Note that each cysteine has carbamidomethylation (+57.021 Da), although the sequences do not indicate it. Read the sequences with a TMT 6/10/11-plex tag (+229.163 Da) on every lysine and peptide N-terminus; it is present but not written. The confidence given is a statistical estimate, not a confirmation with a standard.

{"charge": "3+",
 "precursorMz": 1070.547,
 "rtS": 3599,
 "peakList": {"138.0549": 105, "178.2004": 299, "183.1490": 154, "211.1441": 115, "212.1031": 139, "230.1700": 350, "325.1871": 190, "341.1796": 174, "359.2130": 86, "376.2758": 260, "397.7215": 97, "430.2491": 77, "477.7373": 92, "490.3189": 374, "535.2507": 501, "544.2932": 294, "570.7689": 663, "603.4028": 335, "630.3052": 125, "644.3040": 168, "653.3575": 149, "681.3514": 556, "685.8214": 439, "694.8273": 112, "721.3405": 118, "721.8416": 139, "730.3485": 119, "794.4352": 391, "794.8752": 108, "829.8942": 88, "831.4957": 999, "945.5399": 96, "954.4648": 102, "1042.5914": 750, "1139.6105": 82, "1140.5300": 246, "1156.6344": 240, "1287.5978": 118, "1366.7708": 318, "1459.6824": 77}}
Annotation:
ion	m/z
y1	376.28
y2	490.32
y3	603.40
y5	831.50
y6	945.54
y7	1042.59
y8	1156.63
y10	1366.77
b1	359.21
b2	430.25
b3	544.29
b4	681.35
b4²⁺	341.18
b5	794.44
b5²⁺	397.72
b6	954.46
b6²⁺	477.74
b7²⁺	535.25
b8	1140.53
b8²⁺	570.77
b9	1287.60
b9²⁺	644.30
b10²⁺	694.83
b11	1459.68
b11²⁺	730.35
b13²⁺	829.89
y8-NH3	1139.61
b10-H2O²⁺	685.82
b11-H2O²⁺	721.34
a4	653.36
int. PI-CO	183.15
int. PI	211.14
int. NP	212.10
int. PIN	325.19
intact tag	230.17
b11-H2O²⁺ iso1	721.84
Suggested sequence: EANHLCDAFTAQAGQPINPNPMLNK (near certain)
Mods: only the fixed ones | Calculated monoisotopic mass: 3208.6163 Da | Bond coverage: 20 of 24 | Protein match: Cytochrome P450 2D9 (Cyp2d9, P11714) | Observed mass: 3208.619 Da | Residues whose order the peaks leave open: Q12-A13, G14-Q15, P16-I17, P21-M22

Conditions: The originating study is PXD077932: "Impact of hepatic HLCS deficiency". Organism(s): Mus musculus. Experimental condition: run type: fraction series; material: liver; genotype: Hlcs floxed; time: 24 h fasted; tmt mix: eGFP-injected control and iCre-injected Hlcs liver knockout; fraction: 5. Proteins were digested with trypsin. How were the spectra acquired? On Orbitrap Fusion Lumos, using HCD.